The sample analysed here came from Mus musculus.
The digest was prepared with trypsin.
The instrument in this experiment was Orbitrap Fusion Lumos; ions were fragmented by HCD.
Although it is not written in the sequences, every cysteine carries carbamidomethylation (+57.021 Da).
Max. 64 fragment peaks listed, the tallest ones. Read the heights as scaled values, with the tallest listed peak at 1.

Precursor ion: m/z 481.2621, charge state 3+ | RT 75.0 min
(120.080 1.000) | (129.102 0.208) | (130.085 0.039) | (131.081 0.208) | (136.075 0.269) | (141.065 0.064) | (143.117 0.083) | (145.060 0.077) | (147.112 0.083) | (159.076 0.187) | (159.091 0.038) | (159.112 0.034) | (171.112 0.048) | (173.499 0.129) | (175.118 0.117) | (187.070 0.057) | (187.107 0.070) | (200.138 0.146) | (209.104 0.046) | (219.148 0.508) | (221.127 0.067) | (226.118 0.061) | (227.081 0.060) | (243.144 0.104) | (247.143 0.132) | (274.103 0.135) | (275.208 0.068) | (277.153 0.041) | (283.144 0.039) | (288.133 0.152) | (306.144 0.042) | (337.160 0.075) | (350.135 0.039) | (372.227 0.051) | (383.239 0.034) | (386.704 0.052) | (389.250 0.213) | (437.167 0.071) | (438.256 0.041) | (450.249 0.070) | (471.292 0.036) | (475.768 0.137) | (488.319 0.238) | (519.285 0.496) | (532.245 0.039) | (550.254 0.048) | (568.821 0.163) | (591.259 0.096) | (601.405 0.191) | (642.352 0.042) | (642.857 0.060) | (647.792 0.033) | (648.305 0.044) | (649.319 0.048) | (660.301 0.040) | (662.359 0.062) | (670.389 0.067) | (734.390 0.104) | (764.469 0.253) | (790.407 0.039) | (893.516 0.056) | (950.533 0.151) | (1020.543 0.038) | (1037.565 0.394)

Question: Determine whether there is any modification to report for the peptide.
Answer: None.

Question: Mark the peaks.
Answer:
- imm F, 120.08
- y1-H2O, 129.10
- y1-NH3, 130.09
- a2, 131.08
- imm Y, 136.08
- b2-H2O, 141.07
- internal SG, 145.06
- y1, 147.11
- b2, 159.08
- internal VS-CO, 159.11
- internal GE, 187.07
- internal VS, 187.11
- internal FV-CO, 219.15
- internal NK, 243.14
- internal FV, 247.14
- internal SGE, 274.10
- y2, 275.21
- internal YL, 277.15
- b3-H2O, 288.13
- b3, 306.14
- internal GEY, 350.14
- y3-NH3, 372.23
- y3, 389.25
- internal SGEY, 437.17
- y7-H2O^2, 438.26
- y4-NH3, 471.29
- y8^2, 475.77
- y4, 488.32
- y9^2, 519.29
- y10^2, 568.82
- y5, 601.41
- y11^2, 642.35
- y11^2 isotope, 642.86
- b7-H2O, 660.30
- y6, 764.47
- y7, 893.52
- y8, 950.53
- y9-NH3, 1020.54
- y9, 1037.57

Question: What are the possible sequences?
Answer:
1) GTFVSGEYLVNKK (prob. 99%)

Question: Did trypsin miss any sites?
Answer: Cleavage was missed after K12, for a total of 1.

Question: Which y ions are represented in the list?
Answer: y1, y2, y3, y4, y5, y6, y7, y8, y9, y10 and y11.

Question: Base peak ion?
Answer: The peak at m/z 120.080 is imm F: the immonium ion of phenylalanine.

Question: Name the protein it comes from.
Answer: Interferon-activable protein 204 (Ifi204, P0DOV2), residues 539 to 551.